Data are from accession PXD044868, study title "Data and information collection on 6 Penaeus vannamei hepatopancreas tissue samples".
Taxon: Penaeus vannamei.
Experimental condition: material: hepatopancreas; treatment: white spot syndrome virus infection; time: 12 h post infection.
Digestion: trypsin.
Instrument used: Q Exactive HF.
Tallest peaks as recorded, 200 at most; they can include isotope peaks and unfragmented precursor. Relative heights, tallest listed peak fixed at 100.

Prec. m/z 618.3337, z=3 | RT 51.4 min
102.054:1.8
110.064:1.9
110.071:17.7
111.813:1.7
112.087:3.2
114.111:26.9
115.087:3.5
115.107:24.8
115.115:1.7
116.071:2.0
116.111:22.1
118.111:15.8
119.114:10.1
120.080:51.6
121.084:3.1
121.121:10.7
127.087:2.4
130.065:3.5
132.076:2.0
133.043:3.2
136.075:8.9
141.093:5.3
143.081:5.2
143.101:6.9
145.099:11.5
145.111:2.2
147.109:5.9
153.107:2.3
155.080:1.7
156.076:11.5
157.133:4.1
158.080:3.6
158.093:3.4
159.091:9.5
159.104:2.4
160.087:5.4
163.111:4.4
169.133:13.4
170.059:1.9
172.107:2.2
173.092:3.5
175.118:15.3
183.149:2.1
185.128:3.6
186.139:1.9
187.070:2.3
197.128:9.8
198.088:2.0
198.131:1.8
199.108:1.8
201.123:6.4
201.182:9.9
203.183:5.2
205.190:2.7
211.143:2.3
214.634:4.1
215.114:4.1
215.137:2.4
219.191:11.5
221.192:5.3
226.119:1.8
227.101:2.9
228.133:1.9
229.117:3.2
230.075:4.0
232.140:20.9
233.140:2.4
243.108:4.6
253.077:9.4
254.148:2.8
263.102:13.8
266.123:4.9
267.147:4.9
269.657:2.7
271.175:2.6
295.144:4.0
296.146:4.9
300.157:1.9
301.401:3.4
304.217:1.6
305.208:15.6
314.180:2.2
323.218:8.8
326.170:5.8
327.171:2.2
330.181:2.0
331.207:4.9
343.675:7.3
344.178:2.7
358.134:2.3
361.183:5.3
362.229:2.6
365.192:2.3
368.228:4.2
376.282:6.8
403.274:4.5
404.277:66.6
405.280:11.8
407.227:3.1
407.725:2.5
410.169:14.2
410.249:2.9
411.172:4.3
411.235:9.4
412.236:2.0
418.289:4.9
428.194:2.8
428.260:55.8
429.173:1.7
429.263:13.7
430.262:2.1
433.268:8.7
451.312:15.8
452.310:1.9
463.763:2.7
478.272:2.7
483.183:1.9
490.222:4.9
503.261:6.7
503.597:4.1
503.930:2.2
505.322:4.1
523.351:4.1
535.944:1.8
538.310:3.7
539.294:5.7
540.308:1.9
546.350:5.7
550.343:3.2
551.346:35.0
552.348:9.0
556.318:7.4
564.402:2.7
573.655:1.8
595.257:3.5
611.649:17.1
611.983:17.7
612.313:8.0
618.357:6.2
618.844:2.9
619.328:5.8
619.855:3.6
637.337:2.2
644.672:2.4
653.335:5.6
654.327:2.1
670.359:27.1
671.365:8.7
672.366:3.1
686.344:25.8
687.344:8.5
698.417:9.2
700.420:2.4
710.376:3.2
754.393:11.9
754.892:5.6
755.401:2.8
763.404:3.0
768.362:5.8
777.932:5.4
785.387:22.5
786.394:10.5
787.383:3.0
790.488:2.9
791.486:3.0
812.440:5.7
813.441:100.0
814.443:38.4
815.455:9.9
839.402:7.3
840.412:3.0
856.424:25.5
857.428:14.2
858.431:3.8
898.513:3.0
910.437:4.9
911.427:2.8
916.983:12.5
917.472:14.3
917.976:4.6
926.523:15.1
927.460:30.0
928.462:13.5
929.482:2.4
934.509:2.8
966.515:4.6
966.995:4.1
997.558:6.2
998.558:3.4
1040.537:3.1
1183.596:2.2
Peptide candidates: {"(+304.21)-VFFDIAADNQPVGR": 0.99}
Chemical formula: C77[13C]7H129N22[15N]O24
Theoretical neutral mass: 1851.9786 Da
Error: +0.4 ppm
Bonds covered: 13 of 13
Stretches of unproven order: none
Matched peaks: 112.09 -> immonium R-NH3; 114.11 -> tag reporter; 115.09 -> int(AA-CO); 115.11 -> tag reporter; 115.12 -> tag reporter; 116.11 -> tag reporter; 118.11 -> tag reporter; 119.11 -> tag reporter; 121.12 -> tag reporter; 143.08 -> int(AA); 157.13 -> int(IA-CO); 158.09 -> y1-NH3; 169.13 -> int(PV-CO); 175.12 -> y1; 185.13 -> int(IA); 187.07 -> int(AD); 197.13 -> int(PV); 198.13 -> int(PV) 13C; 201.12 -> int(DI-CO); 214.63 -> y4 2+; 215.11 -> y2-NH3; 215.14 -> y4 2+ 13C; 226.12 -> int(QP); 229.12 -> int(DI); 230.08 -> int(DN); 232.14 -> y2; 233.14 -> y2 13C; 243.11 -> int(NQ); 254.15 -> int(PVG); 263.10 -> int(FD); 267.15 -> int(FF-CO); 295.14 -> int(FF); 314.18 -> y3-NH3; 331.21 -> y3; 358.13 -> int(DNQ); 376.28 -> a1; 404.28 -> b1; 405.28 -> b1 13C; 410.17 -> int(FFD); 410.25 -> y4-H2O; 411.17 -> int(FFD) 13C; 411.24 -> y4-NH3; 412.24 -> y4-NH3 13C; 428.26 -> y4; 429.17 -> int(ADNQ); 429.26 -> y4 13C; 430.26 -> y4 13C2; 523.35 -> a2; 539.29 -> y5-NH3; 551.35 -> b2; 552.35 -> b2 13C; 556.32 -> y5; 653.34 -> y6-NH3; 670.36 -> y6; 671.37 -> y6 13C; 672.37 -> y6 13C2; 698.42 -> b3; 768.36 -> y7-NH3; 785.39 -> y7; 786.39 -> y7 13C; 813.44 -> b4; 814.44 -> b4 13C; 839.40 -> y8-NH3; 840.41 -> y8-NH3 13C; 856.42 -> y8; 857.43 -> y8 13C; 858.43 -> y8 13C2; 910.44 -> y9-NH3; 926.52 -> b5; 927.46 -> y9; 928.46 -> y9 13C; 997.56 -> b6; 998.56 -> b6 13C; 1040.54 -> y10